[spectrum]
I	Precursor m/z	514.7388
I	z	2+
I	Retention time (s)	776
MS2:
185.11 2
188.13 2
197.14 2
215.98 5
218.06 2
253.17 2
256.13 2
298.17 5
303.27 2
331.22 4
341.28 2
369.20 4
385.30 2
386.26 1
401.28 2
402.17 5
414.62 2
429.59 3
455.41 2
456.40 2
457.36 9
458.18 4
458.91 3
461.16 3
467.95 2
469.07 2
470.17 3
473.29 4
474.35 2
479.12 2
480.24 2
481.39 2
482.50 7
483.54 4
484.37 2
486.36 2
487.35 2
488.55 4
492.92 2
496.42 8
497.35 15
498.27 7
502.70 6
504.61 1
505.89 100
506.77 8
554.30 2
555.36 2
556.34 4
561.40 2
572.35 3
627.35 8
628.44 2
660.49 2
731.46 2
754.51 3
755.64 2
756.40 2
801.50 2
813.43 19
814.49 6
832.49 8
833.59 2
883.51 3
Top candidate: NTGEAVYM(+15.99)K
Chance of being right: 0.99
PTMs: oxidation on M8
Elemental formula: C43H69N11O16S
Share of listed intensity explained: 51%
Backbone bonds with an ion: 5 of 8
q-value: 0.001
Measured neutral mass: 1027.463 Da
Residues whose order the peaks leave open: N1-T2, Y7-K9
Peak identities: {"b3-NH3": 256.13, "b4": 402.17, "y3": 457.36, "y3 M+1": 458.18, "b5": 473.29, "parent-H2O++": 505.89, "y4": 556.34, "b6": 572.35, "y5": 627.35, "y5 M+1": 628.44, "y6": 756.40, "y7": 813.43, "y7 M+1": 814.49}

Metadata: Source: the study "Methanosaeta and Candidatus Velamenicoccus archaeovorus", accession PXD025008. Experimental condition: run type: fraction series; organism: Methanosaeta and Candidatus Velamenicoccus archaeovorus (enrichment culture); material: cells; medium: methanogenic medium with limonene as carbon source; fraction: gel slice 10. Digestion enzyme: trypsin. Fragmentation by CID; spectra measured on LTQ Orbitrap Velos. Fragment tolerance: 0.5 m/z.